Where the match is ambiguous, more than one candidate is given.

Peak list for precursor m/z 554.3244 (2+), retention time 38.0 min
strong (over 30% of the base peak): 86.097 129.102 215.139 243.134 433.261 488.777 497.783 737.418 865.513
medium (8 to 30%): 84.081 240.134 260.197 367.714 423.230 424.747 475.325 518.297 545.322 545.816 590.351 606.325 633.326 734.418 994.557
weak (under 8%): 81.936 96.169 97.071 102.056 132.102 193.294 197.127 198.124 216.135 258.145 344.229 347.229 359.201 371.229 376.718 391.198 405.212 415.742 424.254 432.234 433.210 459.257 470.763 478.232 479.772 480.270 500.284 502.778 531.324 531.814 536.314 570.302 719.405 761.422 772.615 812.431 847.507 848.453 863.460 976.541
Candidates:
  IEKFDKSKL (prob. 99%)
PTMs: none
Elemental formula: C51H86N12O15
Matched intensity: 77%
Residues whose order the peaks leave open: none
Fragment annotation: 84.081: immonium K-NH3; 86.097: immonium L/I; 102.056: immonium E; 132.102: y1; 198.124: KS-H2O internal; 215.139: a2; 216.135: KS internal; 240.134: EK-H2O internal; 243.134: b2; 258.145: EK internal; 260.197: y2; 344.229: KSK internal; 347.229: y3; 371.229: b3; 391.198: KFD internal; 405.212: EKF internal; 424.254: y7-H2O(2+); 424.747: y7-NH3(2+); 433.261: y7(2+); 459.257: DKSK internal; 475.325: y4; 478.232: FDKS internal; 479.772: b8-H2O(2+); 488.777: b8(2+); 497.783: y8(2+); 500.284: b4-H2O; 518.297: b4; 545.322: parent-H2O(2+); 545.816: parent-NH3(2+); 590.351: y5; 633.326: b5; 719.405: y6-H2O; 737.418: y6; 761.422: b6; 847.507: y7-H2O; 848.453: b7; 865.513: y7; 976.541: b8; 994.557: y8

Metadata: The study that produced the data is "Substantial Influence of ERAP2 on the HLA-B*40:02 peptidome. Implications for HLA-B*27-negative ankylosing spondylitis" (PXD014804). Biological source: Homo sapiens. Sample conditions: strain: HMy2.C1R transfected with HLA-B*40:02; material: B lymphoblastoid cells; extract: HLA class I-bound peptides (W6/32 immunoaffinity, acid elution). The spectra come from peptides that were not subjected to protease digestion. Acquired on Q Exactive with HCD.